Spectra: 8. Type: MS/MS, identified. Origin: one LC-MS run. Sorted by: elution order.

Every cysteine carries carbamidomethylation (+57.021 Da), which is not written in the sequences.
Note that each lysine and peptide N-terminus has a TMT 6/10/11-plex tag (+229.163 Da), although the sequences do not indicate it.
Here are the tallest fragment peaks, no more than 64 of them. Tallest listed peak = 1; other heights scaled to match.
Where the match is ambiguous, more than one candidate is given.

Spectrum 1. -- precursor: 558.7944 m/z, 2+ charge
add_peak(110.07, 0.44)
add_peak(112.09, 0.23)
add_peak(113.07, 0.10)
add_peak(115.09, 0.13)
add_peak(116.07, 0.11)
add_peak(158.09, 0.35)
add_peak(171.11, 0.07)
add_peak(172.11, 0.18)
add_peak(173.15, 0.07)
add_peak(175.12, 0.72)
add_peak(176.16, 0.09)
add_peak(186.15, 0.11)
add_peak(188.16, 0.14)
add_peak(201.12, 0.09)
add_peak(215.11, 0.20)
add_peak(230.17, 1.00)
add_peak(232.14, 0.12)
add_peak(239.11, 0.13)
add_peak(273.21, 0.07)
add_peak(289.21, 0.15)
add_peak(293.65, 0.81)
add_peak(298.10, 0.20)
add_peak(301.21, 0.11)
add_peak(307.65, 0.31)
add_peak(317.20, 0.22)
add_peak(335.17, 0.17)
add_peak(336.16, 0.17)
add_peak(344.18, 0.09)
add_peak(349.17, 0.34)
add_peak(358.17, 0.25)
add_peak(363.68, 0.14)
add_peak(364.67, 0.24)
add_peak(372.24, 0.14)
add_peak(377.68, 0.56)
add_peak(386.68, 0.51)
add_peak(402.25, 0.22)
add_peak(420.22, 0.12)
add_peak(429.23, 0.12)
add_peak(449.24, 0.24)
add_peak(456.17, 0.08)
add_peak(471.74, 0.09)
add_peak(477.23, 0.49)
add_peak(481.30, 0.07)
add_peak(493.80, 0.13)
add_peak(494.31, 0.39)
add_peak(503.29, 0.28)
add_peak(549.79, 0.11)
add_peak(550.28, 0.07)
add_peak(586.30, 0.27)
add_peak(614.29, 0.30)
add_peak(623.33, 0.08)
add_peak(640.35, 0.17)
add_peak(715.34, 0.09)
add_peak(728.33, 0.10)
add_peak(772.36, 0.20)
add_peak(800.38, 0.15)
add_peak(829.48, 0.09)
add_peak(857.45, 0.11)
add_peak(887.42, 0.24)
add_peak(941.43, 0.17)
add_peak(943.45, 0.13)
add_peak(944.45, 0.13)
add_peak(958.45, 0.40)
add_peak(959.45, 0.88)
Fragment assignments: 175.12: y1 | 232.14: y2 | 402.25: y4 | 503.29: y5 | 640.35: y6 | 800.38: y7 | 317.20: b1 | 477.23: b2 | 614.29: b3 | 715.34: b4 | 358.17: b4²⁺ | 772.36: b5 | 386.68: b5²⁺ | 471.74: b7²⁺ | 158.09: y1-NH3 | 215.11: y2-NH3 | 623.33: y6-NH3 | 349.17: b4-H2O²⁺ | 377.68: b5-H2O²⁺ | 289.21: a1 | 449.24: a2 | 586.30: a3 | 549.79: precursor-H2O²⁺ | 550.28: precursor-NH3²⁺ | 171.11: internal-GL | 239.11: internal-HT | 298.10: internal-CH | 456.17: internal-CHTG | 110.07: H immonium | 112.09: R-NH3 immonium | 230.17: tag ion
Peptide: SCHTGLGR, high
PTMs: only the fixed ones | Error: +3.0 ppm

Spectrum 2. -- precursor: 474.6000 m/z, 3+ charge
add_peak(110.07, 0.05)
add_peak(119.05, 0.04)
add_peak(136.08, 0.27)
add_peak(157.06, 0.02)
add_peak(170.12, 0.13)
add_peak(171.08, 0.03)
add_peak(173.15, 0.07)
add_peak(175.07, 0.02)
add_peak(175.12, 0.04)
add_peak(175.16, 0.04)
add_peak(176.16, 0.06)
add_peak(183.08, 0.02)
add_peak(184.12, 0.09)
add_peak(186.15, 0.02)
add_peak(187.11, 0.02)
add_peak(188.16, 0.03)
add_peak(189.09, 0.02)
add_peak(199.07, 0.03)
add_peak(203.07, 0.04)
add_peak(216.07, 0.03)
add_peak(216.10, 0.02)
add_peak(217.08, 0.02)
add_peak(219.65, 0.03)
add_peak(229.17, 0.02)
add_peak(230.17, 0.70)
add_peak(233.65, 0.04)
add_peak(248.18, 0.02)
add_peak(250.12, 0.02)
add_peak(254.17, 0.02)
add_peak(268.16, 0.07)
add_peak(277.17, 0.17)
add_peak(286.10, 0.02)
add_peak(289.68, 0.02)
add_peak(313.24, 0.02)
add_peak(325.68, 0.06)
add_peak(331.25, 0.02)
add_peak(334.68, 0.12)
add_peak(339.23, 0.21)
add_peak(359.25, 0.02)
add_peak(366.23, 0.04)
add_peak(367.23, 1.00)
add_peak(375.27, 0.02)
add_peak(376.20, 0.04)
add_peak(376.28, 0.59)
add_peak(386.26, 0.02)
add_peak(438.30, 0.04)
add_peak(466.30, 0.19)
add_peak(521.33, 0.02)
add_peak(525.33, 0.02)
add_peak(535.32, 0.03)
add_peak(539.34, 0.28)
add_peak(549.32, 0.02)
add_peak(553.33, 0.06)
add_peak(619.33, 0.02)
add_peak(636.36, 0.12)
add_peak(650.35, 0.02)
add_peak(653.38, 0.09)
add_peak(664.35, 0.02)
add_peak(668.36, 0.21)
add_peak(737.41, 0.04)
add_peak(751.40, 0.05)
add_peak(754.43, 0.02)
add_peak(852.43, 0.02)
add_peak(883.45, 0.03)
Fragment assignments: 376.28: y1 | 539.34: y2 | 653.38: y3 | 754.43: y4 | 367.23: b1 | 184.12: b1²⁺ | 466.30: b2 | 233.65: b2²⁺ | 553.33: b3 | 277.17: b3²⁺ | 668.36: b4 | 334.68: b4²⁺ | 883.45: b6 | 359.25: y1-NH3 | 521.33: y2-H2O | 636.36: y3-NH3 | 737.41: y4-NH3 | 852.43: y5-NH3 | 535.32: b3-H2O | 268.16: b3-H2O²⁺ | 650.35: b4-H2O | 325.68: b4-H2O²⁺ | 751.40: b5-H2O | 376.20: b5-H2O²⁺ | 339.23: a1 | 438.30: a2 | 525.33: a3 | 175.07: internal-SD-CO | 187.11: internal-VS | 189.09: internal-DT-CO | 199.07: internal-DT-H2O | 203.07: internal-SD | 216.10: internal-TN | 217.08: internal-DT | 110.07: H immonium | 136.08: Y immonium | 230.17: tag ion
Peptide: HVSDTNYK, high
PTMs: only the fixed ones | Error: +4.6 ppm

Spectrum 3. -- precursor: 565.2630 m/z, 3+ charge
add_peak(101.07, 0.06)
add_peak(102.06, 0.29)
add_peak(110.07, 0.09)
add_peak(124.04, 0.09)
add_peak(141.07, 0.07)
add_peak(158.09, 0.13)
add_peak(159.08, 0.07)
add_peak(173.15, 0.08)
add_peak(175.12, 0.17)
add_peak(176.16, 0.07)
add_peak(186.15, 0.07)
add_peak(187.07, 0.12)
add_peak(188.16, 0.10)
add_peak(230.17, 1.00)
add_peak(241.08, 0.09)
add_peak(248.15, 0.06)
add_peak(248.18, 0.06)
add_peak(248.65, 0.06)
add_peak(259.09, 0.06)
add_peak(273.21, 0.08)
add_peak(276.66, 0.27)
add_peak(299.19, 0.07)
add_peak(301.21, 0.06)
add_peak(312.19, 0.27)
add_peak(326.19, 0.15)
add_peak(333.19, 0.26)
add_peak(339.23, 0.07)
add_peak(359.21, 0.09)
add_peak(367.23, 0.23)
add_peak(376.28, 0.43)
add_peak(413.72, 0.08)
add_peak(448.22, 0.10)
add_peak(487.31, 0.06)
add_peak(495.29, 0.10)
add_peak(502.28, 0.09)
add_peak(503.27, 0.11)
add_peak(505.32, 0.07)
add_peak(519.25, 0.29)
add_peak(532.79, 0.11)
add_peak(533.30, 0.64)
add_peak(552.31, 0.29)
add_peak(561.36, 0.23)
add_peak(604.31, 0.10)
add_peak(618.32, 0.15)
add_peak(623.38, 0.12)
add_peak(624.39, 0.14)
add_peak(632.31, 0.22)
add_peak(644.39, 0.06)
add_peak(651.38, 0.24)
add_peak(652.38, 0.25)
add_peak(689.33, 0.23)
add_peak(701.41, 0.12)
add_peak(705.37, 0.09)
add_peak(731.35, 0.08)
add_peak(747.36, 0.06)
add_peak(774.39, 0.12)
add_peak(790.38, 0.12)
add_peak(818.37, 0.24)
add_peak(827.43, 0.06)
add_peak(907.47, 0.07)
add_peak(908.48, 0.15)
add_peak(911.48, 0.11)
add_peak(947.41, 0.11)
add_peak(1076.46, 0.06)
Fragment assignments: 175.12: y1 | 333.19: y3 | 448.22: y4 | 519.25: y5 | 618.32: y6 | 747.36: y7 | 359.21: b1 | 503.27: b3 | 632.31: b4 | 689.33: b5 | 818.37: b6 | 947.41: b7 | 1076.46: b8 | 158.09: y1-NH3 | 604.31: a4 | 790.38: a6 | 102.06: E immonium | 230.17: tag ion
Peptide: ESGEGEEEVADSAR, high
PTMs: only the fixed ones | Error: +1.8 ppm | Taxon: Mus musculus

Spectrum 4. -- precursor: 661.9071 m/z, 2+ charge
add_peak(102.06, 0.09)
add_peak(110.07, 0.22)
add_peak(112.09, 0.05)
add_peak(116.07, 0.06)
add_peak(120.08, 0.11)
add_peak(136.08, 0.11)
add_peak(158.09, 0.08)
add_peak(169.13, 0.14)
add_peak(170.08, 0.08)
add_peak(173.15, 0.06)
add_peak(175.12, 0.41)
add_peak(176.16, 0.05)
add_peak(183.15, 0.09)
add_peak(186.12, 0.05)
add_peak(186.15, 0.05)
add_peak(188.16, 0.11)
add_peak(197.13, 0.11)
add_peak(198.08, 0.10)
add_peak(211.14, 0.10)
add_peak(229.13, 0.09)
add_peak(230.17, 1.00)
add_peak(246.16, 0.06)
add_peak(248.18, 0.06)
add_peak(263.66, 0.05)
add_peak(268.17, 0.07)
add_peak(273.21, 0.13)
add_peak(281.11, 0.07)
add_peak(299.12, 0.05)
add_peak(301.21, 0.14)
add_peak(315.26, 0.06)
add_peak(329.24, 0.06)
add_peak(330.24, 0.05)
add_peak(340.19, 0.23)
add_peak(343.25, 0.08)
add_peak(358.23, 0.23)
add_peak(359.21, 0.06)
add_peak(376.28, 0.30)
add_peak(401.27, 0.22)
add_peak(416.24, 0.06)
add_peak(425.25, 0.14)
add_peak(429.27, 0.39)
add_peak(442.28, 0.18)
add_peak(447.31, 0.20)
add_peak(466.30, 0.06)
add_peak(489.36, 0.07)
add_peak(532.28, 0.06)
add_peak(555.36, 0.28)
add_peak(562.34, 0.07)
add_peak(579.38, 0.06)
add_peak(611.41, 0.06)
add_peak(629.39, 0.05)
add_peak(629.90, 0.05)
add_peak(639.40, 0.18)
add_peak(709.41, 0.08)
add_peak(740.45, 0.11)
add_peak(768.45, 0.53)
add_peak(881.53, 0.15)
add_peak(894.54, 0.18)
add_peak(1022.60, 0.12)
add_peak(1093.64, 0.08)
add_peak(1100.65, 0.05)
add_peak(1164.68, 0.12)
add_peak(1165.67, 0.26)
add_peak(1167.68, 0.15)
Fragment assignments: 175.12: y1 | 246.16: y2 | 442.28: y4 | 555.36: y5 | 894.54: y8 | 1022.60: y10 | 301.21: b1 | 358.23: b2 | 429.27: b3 | 639.40: b5 | 768.45: b6 | 881.53: b7 | 158.09: y1-NH3 | 229.13: y2-NH3 | 425.25: y4-NH3 | 273.21: a1 | 330.24: a2 | 401.27: a3 | 611.41: a5 | 740.45: a6 | 169.13: internal-PV-CO | 183.15: internal-PL-CO | 197.13: internal-PV | 211.14: internal-PL | 268.17: internal-PVA | 340.19: internal-PLE | 102.06: E immonium | 112.09: R-NH3 immonium | 230.17: tag ion
Peptide: AGAPLEIPVAR, high
PTMs: only the fixed ones | Error: +5.7 ppm | Taxon: Mus musculus

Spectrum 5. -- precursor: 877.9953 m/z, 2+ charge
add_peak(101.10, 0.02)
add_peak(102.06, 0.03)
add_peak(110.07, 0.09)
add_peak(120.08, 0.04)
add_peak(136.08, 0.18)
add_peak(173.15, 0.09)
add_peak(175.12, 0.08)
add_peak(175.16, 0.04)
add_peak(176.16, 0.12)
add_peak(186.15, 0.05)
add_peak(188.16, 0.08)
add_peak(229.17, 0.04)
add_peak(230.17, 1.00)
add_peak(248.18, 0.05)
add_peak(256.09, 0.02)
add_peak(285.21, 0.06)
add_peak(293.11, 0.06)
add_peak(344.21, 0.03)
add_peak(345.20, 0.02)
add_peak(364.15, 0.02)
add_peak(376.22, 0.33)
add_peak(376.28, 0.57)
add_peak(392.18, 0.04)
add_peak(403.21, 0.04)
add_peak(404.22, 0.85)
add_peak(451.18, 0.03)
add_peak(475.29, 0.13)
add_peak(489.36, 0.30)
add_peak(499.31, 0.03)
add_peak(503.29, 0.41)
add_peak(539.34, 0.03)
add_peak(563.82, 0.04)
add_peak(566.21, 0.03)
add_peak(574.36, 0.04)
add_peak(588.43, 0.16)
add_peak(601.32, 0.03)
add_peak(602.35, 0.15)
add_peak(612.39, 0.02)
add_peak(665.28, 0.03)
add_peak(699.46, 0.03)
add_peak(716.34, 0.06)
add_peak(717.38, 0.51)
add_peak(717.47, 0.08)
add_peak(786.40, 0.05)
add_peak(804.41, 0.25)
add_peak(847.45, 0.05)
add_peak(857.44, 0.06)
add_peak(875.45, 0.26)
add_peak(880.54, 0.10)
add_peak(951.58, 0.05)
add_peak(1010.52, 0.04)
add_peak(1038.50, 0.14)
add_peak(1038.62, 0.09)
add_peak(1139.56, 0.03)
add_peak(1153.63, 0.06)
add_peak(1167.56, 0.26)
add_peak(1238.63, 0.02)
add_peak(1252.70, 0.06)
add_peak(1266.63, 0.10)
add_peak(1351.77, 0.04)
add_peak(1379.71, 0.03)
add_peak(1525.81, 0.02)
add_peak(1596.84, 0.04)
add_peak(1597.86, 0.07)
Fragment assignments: 376.28: y1 | 489.36: y2 | 588.43: y3 | 717.47: y4 | 1167.56: b8 | 1266.63: b9 | 1379.71: b10 | 699.46: y4-H2O | 1139.56: a8 | 1238.63: a9 | 102.06: E immonium | 120.08: F immonium | 230.17: tag ion
Peptide: ALDTM(+15.99)NFEVIK, fairly high
PTMs: oxidation on M5 | Error: +4.0 ppm | Taxon: Mus musculus

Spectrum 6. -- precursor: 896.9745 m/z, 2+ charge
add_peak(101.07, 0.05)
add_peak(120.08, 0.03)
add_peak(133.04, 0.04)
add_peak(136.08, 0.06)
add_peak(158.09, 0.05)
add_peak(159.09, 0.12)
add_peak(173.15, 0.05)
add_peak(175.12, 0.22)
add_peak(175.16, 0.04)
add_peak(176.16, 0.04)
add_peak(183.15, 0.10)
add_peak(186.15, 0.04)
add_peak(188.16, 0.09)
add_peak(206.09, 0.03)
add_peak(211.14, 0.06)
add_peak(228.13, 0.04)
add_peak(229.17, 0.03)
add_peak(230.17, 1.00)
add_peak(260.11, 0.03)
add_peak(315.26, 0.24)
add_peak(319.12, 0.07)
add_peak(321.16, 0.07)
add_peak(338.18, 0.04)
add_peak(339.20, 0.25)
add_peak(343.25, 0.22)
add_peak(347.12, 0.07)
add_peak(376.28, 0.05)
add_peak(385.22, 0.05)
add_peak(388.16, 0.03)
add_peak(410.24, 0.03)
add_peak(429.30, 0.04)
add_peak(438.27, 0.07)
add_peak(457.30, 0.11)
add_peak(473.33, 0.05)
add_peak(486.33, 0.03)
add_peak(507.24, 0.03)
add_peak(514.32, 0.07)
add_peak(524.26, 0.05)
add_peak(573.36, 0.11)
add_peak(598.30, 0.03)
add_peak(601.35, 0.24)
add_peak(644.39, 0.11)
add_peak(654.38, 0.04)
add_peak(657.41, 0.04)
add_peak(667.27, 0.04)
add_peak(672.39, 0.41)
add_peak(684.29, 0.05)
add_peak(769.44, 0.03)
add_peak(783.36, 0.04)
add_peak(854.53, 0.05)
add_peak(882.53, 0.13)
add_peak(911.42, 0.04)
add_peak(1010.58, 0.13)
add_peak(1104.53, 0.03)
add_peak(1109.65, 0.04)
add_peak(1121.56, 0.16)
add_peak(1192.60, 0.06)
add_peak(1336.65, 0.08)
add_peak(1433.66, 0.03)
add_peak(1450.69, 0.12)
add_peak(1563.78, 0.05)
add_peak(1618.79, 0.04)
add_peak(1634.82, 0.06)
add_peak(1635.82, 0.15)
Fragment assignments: 175.12: y1 | 338.18: y2 | 524.26: y3 | 684.29: y4 | 783.36: y5 | 911.42: y6 | 1121.56: y8 | 1192.60: y9 | 1336.65: y11 | 1450.69: y12 | 343.25: b1 | 457.30: b2 | 514.32: b3 | 601.35: b4 | 672.39: b5 | 769.44: b6 | 882.53: b7 | 1010.58: b8 | 1109.65: b9 | 158.09: y1-NH3 | 321.16: y2-NH3 | 507.24: y3-NH3 | 667.27: y4-NH3 | 1104.53: y8-NH3 | 1433.66: y12-NH3 | 654.38: b5-H2O | 315.26: a1 | 429.30: a2 | 486.33: a3 | 573.36: a4 | 644.39: a5 | 854.53: a7 | 183.15: internal-PI-CO | 211.14: internal-PI | 228.13: internal-QV | 260.11: internal-VC | 319.12: internal-CW-CO | 339.20: internal-PIQ | 347.12: internal-CW | 388.16: internal-QVC | 410.24: internal-APIQ | 438.27: internal-PIQV | 598.30: internal-PIQVC | 101.07: Q immonium | 133.04: C(cam) immonium | 136.08: Y immonium | 159.09: W immonium | 230.17: tag ion
Peptide: LNGSAPIQVCWYR, high
PTMs: only the fixed ones | Error: +2.9 ppm | Taxon: Mus musculus

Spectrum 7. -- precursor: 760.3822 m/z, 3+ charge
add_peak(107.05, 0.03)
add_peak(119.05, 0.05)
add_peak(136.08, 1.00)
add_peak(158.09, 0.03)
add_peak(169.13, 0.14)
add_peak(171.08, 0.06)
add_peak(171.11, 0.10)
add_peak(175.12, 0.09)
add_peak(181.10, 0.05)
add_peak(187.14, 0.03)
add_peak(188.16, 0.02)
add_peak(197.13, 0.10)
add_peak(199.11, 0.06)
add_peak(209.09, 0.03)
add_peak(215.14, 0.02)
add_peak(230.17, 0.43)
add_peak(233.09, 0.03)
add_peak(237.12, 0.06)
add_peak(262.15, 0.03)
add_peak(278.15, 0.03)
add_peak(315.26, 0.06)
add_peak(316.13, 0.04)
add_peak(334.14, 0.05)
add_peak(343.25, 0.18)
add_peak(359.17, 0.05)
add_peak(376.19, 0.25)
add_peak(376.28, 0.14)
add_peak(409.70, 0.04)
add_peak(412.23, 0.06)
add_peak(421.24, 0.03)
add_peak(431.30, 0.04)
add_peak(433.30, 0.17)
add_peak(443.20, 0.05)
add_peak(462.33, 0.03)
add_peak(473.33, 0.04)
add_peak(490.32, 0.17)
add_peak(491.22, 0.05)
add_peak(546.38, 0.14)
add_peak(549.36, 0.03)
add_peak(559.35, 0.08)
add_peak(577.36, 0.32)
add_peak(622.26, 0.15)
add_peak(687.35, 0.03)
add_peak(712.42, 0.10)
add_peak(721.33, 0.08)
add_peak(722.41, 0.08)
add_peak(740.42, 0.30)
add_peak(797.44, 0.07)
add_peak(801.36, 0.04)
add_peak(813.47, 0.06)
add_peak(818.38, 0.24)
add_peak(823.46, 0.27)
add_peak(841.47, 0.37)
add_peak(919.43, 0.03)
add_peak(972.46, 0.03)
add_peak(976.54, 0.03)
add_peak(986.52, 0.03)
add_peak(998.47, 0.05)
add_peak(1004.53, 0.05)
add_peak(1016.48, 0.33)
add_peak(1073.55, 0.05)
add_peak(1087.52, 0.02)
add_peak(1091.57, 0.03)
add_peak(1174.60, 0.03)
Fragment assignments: 175.12: y1 | 262.15: y2 | 376.19: y3 | 491.22: y4 | 622.26: y5 | 721.33: y6 | 818.38: y7 | 409.70: y7²⁺ | 919.43: y8 | 1016.48: y9 | 1087.52: y10 | 343.25: b1 | 490.32: b2 | 577.36: b3 | 740.42: b4 | 841.47: b5 | 1004.53: b6 | 1091.57: b7 | 158.09: y1-NH3 | 359.17: y3-NH3 | 801.36: y7-NH3 | 998.47: y9-H2O | 559.35: b3-H2O | 722.41: b4-H2O | 823.46: b5-H2O | 986.52: b6-H2O | 1073.55: b7-H2O | 1174.60: b8-H2O | 315.26: a1 | 462.33: a2 | 549.36: a3 | 712.42: a4 | 813.47: a5 | 976.54: a6 | 169.13: internal-PV-CO | 171.11: internal-PT-CO | 181.10: internal-PT-H2O | 197.13: internal-PV | 199.11: internal-PT | 443.20: internal-PVMD | 136.08: Y immonium | 230.17: tag ion
Peptide: LFSYTYSTAPTPVMDNSR, high
PTMs: only the fixed ones | Error: +4.6 ppm | Taxon: Mus musculus

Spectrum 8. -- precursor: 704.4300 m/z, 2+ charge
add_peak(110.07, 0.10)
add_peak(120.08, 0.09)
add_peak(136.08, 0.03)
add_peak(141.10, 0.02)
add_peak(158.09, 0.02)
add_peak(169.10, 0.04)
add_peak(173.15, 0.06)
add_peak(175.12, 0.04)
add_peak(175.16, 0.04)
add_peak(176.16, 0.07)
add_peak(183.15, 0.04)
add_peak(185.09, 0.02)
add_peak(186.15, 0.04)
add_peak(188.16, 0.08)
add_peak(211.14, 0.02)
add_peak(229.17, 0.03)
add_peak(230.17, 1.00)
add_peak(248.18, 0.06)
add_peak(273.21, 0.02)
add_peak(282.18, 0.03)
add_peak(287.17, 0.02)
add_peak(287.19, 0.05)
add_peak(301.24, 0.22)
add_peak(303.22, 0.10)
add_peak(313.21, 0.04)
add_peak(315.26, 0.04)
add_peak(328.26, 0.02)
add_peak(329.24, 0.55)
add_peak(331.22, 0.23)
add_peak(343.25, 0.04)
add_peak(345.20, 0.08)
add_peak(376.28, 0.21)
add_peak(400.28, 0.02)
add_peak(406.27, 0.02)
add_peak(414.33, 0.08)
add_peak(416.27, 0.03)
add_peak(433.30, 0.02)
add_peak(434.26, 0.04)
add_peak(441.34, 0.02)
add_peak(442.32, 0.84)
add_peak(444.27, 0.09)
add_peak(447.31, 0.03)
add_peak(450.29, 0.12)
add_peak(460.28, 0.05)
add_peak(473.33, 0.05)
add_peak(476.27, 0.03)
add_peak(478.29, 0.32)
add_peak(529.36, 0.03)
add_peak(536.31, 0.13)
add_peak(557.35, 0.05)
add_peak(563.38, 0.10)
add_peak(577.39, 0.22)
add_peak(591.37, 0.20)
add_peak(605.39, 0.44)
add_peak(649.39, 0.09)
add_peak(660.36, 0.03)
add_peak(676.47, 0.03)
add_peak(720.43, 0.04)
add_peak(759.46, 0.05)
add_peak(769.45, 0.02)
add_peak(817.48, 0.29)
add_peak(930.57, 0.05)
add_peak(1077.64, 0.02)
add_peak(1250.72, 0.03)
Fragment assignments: 376.28: y1 | 536.31: y2 | 649.39: y3 | 720.43: y4 | 817.48: y5 | 930.57: y6 | 1077.64: y7 | 331.22: b1 | 478.29: b2 | 591.37: b3 | 759.46: b5 | 460.28: b2-H2O | 303.22: a1 | 450.29: a2 | 563.38: a3 | 282.18: internal-LPA | 120.08: F immonium | 230.17: tag ion
Peptide: TFLPALCK, high
PTMs: only the fixed ones | Error: +6.6 ppm | Taxon: Mus musculus

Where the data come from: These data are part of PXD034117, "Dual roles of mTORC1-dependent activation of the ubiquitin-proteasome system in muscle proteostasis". organism=Mus musculus. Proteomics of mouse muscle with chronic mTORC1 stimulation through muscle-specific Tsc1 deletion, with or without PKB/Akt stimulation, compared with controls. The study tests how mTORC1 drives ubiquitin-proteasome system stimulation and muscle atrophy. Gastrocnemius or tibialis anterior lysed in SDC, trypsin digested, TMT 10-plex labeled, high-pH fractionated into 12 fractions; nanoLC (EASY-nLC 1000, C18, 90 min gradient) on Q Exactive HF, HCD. Protease used: trypsin. What were the spectra measured on? Q Exactive HF.